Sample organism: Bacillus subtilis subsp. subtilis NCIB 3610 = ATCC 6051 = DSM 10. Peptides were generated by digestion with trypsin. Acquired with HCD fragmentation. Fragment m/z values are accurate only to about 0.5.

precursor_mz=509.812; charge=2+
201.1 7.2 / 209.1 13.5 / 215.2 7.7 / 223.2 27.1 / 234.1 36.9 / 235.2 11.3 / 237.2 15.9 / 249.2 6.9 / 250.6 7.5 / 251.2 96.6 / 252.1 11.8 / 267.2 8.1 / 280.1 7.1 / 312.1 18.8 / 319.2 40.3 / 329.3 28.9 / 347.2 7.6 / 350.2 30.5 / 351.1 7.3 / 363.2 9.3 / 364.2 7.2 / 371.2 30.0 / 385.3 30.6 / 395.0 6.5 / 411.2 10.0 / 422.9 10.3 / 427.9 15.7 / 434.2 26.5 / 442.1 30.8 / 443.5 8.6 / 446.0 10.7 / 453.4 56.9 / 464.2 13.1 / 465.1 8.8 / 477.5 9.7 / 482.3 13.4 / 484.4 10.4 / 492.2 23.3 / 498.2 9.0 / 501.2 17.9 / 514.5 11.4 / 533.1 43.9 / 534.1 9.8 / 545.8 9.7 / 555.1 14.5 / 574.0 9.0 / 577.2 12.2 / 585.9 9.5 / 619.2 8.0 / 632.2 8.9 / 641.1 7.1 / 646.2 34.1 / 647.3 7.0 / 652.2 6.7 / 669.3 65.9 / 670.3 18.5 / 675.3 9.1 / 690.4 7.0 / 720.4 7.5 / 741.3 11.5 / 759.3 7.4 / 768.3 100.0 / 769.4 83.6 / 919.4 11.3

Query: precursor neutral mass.
1017.609 Da, obtained as 2 × (m/z − 1.00728).

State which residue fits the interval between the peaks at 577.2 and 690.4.
The match is leucine or isoleucine (L/I): gap 113.2, residue mass 113.1.

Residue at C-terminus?
Arginine, written R.

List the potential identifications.
LHVNILPGR (0.99)

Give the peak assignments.
329.3 [y3] | 442.1 [y4] | 555.1 [y5] | 669.3 [y6] | 768.3 [y7] | 453.4 [y8^2+] | 251.2 [b2] | 350.2 [b3] | 464.2 [b4] | 577.2 [b5] | 690.4 [b6] | 215.2 [y2-NH3] | 312.1 [y3-NH3] | 652.2 [y6-NH3] | 223.2 [a2] | 351.1 [b3 13C] | 670.3 [y6 13C]

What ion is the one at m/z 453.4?
That peak, m/z 453.4, is y8^2+: the last 8 residues (HVNILPGR), charge 2+.

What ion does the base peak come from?
The signal at m/z 768.3 corresponds to y7, namely the last 7 residues (VNILPGR), charge 1+.

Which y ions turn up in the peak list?
y3, y4, y5, y6, y7 and y8.

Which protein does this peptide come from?
Metallothiol transferase FosB (fosB, O31817), residues 87 to 95.